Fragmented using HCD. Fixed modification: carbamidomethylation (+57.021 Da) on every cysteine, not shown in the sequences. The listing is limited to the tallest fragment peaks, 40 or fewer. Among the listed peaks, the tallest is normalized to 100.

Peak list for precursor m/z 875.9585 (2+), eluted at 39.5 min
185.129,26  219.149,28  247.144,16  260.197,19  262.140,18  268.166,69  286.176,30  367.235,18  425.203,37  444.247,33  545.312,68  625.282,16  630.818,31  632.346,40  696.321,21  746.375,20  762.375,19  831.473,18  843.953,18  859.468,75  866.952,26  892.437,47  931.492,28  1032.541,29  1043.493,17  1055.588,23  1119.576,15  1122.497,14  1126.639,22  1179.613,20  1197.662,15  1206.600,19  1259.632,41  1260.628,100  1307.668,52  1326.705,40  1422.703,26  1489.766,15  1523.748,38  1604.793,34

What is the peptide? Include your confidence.
KVTN[Deamidated]GAFTGEISPGMIK
Assignment confidence: firm, 99%

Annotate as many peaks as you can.
  545.31 y5
  1307.67 y13
  632.35 y6
  1523.75 y15
  1604.79 b16
  444.25 b4
  1032.54 y10
  931.49 y9
  1422.70 y14
  866.95 p-H2O^2+
  1179.61 y11
  1206.60 b12
  260.20 y2
  762.38 y15^2+
  1119.58 b11

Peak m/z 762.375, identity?
The peak at m/z 762.375 belongs to y15^2+, i.e. the last 15 residues (TNGAFTGEISPGMIK), charge 2+.

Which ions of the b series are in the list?
b4, b11, b12 and b16.